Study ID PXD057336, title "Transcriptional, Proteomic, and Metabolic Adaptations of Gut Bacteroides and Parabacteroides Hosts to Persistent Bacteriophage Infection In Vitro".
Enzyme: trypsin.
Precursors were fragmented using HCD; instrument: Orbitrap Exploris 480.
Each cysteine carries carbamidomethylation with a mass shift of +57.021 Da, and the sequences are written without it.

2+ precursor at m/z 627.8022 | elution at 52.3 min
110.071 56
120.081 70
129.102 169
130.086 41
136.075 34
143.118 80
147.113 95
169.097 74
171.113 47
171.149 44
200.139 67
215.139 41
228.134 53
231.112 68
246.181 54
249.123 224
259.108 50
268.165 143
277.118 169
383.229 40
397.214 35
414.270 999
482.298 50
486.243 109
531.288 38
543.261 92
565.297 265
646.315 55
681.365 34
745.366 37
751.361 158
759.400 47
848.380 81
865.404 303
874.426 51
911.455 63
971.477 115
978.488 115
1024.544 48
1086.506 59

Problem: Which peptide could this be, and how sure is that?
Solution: EFINGEPASYK - near certain

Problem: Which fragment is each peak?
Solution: y1 (147.113) | y5 (565.297) | y7 (751.361) | y8 (865.404) | y9 (978.488) | b2 (277.118) | y1-H2O (129.102) | y1-NH3 (130.086) | y8-NH3 (848.380) | b2-H2O (259.108) | b5-H2O (543.261) | a2 (249.123) | internal PA (169.097) | internal IN-CO (200.139) | internal IN (228.134) | imm. F (120.081) | imm. Y (136.075)

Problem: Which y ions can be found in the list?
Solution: y1, y5, y7, y8 and y9.